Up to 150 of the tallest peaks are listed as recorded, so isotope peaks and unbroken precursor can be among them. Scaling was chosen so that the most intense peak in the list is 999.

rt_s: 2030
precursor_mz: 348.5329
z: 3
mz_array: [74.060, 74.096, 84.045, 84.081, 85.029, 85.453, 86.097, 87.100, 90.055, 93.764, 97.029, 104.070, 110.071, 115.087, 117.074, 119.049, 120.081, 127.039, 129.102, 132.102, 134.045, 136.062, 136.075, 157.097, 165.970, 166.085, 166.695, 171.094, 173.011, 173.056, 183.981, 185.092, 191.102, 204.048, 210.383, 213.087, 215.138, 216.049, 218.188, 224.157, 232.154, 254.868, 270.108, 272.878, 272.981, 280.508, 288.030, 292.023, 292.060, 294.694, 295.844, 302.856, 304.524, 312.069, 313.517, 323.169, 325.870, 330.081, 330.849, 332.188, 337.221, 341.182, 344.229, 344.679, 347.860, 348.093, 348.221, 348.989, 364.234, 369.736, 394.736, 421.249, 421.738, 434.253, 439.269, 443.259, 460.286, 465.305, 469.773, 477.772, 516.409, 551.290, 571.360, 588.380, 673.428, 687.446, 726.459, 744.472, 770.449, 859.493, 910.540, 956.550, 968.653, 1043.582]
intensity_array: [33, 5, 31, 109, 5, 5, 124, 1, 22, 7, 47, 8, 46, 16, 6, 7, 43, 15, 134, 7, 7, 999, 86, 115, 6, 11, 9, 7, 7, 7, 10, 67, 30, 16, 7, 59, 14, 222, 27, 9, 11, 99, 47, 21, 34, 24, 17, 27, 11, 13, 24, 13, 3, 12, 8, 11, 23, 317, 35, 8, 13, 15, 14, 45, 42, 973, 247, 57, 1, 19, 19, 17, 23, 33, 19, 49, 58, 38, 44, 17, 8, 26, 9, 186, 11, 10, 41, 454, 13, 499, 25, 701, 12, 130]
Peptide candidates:
1. SPDGVKRITA: 0.99
Modified residues: none
Chemical formula: C44H78N14O15
Bonds covered: 8 of 9
Organism: Homo sapiens
Observed mass: 1042.577 Da
Identified fragments: 956.550 = y9; 859.493 = y8; 744.472 = y7; 588.380 = y5; 1043.582 = parent; 86.097 = imm(L/I); 157.097 = a2; 84.081 = imm(K-NH3); 185.092 = b2; 213.087 = int(PD); 460.286 = y4; 443.259 = y4-NH3; 270.108 = int(PDG); 469.773 = y9-H2O²⁺; 726.459 = y7-H2O; 74.060 = imm(T); 191.102 = y2; 421.738 = y8-NH3²⁺; 90.055 = y1; 421.249 = y8-H2O²⁺; 477.772 = b9²⁺; 215.138 = int(IT); 344.229 = y6²⁺; 294.694 = y5²⁺; 687.446 = y6; 571.360 = y5-NH3; 173.056 = int(DG); 87.100 = imm(L/I) iso1

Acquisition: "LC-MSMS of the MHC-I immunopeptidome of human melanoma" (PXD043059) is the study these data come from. The sample derives from Homo sapiens. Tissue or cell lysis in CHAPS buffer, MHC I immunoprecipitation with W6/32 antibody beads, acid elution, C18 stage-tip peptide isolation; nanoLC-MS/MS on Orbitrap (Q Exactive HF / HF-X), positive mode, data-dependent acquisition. Experimental condition: extract: MHC class I immunoprecipitated peptides. Digestion protocol: none (no protease).